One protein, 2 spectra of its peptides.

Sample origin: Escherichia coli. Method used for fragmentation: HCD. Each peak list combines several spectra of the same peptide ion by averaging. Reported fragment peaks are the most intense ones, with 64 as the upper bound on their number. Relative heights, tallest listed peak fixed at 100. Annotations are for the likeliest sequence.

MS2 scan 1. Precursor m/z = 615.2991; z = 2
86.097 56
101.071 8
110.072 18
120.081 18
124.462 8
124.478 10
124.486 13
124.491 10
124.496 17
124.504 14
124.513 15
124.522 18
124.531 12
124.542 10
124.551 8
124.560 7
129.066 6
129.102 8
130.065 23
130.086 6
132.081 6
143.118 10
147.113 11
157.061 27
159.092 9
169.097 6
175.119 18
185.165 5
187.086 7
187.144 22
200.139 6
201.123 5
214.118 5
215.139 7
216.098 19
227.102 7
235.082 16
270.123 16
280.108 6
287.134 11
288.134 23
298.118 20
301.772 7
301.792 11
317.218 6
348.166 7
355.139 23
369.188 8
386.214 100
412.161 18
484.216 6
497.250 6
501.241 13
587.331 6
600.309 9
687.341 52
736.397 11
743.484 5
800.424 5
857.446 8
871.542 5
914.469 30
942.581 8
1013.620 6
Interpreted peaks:
  175.119 y1 +R
  386.214 y3 +PN
  501.241 y4 +D
  600.309 y5 +V
  687.341 y6 +S
  800.424 y7 +I
  857.446 y8 +G
  914.469 y9 +G
  369.188 y3-17
  484.216 y4-17
  298.118 b2-18
  355.139 b3-18
  412.161 b4-18
  288.134 a2
  201.123 IS internal
  86.097 imm(L/I)
  159.092 imm(W)
Top hit: EWGGISVDPNR
Reliability: 99%

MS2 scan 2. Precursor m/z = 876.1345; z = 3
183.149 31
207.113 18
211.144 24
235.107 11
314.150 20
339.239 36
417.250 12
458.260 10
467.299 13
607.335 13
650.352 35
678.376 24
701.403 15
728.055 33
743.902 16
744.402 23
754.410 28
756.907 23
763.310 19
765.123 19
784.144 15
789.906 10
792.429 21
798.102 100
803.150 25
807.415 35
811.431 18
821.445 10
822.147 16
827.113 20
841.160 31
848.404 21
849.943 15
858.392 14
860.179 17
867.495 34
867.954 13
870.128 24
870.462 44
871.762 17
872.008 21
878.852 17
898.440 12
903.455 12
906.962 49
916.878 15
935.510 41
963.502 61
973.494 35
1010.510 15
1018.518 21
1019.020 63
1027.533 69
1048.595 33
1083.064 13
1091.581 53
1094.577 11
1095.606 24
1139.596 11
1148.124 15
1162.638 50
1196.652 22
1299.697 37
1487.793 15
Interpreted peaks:
  607.335 y4
  678.376 y5 +A
  807.415 y6 +E
  935.510 y7 +K
  1048.595 y8 +L
  1162.638 y9 +N
  1299.697 y10 +H
  650.352 y10^2
  756.907 y12^2 +NV
  849.943 y14^2 +AD
  906.962 y15^2 +N
  963.502 y16^2 +I
  1027.533 y17^2 +Q
  1091.581 y18^2 +K
  1148.124 y19^2 +L
  1196.652 y20^2 +P
  798.102 y20^3
  827.113 y21^3 +S
  235.107 b2 +FS
  701.403 b6
  789.906 b14^2
  898.440 y15-17^2
  1019.020 y17-17^2
  1083.064 y18-17^2
  314.150 b3-18
  1094.577 b19-18^2
  207.113 a2
  870.128 parent-18^3
  870.462 parent-17^3
  183.149 PL-28 internal
  211.144 PL internal
  339.239 PLK internal
  467.299 PLKQ internal
Top hit: FSPLKQINADNVHNLKEAWVFR
Reliability: 99%

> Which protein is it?
Quinoprotein glucose dehydrogenase (gcd, P15877).

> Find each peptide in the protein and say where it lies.
FSPLKQINADNVHNLKEAWVFR (180-201), EWGGISVDPNR (591-601).

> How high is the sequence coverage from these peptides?
33 of the 796 residues, or 4%.